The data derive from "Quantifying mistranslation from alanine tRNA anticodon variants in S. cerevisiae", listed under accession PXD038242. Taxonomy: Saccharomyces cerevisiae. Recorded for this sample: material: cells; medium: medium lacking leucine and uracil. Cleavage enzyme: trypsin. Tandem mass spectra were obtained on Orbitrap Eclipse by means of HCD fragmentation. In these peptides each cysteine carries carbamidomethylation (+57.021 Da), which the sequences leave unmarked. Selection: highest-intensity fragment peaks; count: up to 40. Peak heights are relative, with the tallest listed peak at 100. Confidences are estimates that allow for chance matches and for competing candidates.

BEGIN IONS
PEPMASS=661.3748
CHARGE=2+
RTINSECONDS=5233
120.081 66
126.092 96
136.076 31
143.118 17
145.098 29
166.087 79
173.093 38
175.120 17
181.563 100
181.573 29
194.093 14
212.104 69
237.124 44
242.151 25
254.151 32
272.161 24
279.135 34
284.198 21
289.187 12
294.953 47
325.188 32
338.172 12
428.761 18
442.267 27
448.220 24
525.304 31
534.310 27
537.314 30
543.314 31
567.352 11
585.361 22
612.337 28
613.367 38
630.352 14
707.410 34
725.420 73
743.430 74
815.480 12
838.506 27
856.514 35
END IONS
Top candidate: ASIK[Acetyl]TSLLQTAF
Assignment confidence: firm
Monoisotopic mass: 1320.7289 Da; Precursor mass error: +4.6 ppm; Matched intensity: 63%; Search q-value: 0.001; Taxon: Saccharomyces cerevisiae
Matched peaks: imm(F) 120.081; imm(K(ac)-NH3) 126.092; imm(K(ac)) 143.118; int(TA-CO) 145.098; y1 166.087; int(TA) 173.093; y2 237.124; int(LQ) 242.151; b3-H2O 254.151; b3 272.161; int(IK[Acetyl]) 284.198; y3 338.172; b8²⁺ 428.761; b4 442.267; y4-H2O 448.220; b5-H2O 525.304; b10-H2O²⁺ 534.310; b5 543.314; b6-H2O 612.337; b6 630.352; b7-H2O 725.420; b7 743.430; b8-H2O 838.506; b8 856.514